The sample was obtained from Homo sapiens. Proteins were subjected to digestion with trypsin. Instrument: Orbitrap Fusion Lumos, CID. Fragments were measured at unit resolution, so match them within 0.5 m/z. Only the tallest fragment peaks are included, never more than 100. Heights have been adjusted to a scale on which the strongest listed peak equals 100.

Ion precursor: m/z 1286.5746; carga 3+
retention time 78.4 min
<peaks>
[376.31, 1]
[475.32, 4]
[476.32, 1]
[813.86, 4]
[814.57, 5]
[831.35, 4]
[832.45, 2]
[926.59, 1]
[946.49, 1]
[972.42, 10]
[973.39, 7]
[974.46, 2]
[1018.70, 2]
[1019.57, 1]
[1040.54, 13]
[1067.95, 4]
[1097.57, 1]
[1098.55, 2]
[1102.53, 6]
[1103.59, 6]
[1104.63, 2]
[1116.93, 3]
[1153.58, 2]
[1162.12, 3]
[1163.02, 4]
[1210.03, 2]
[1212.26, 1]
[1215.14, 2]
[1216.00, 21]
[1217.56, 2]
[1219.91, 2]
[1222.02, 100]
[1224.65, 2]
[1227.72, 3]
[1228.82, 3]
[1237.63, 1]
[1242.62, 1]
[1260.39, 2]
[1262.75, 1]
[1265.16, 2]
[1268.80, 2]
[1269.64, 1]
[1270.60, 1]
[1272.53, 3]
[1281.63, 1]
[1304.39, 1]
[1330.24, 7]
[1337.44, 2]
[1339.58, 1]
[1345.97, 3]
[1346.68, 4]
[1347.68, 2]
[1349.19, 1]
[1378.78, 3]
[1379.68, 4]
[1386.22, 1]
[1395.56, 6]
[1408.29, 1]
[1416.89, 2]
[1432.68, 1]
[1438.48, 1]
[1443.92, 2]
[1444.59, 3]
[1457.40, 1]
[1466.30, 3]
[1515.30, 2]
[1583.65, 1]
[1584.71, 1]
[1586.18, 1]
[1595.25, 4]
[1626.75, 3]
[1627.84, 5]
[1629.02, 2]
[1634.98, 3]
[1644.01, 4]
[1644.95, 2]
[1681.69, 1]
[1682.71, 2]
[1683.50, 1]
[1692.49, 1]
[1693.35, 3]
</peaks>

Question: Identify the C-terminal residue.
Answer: It is lysine (K).

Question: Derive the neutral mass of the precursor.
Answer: That works out to 3856.702 Da: (m/z − 1.00728) × 3.

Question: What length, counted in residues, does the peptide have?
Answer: The peptide is 32 residues long.

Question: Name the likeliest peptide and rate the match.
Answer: (tmt)-LQEEQDGGS(ph)S(ph)DEDRAGPAPPGASDGVDIQDVK(tmt)
ID confidence: 98%

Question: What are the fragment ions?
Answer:
475.32,y2
476.32,y2 isotope
813.86,y14++
831.35,y5
832.45,y5 isotope
972.42,b6
973.39,b6 isotope
1040.54,y19++
1102.53,y8
1162.12,y21++
1272.53,b23-H3PO4++
1626.75,y14

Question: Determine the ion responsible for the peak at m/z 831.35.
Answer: mz=831.35; ion=y5; description=the last 5 residues (IQDVK), charge 1+

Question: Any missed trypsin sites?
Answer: 1, namely after R14.

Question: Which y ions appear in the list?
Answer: y2, y5, y8, y14, y19 and y21.

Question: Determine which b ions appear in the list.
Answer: b6.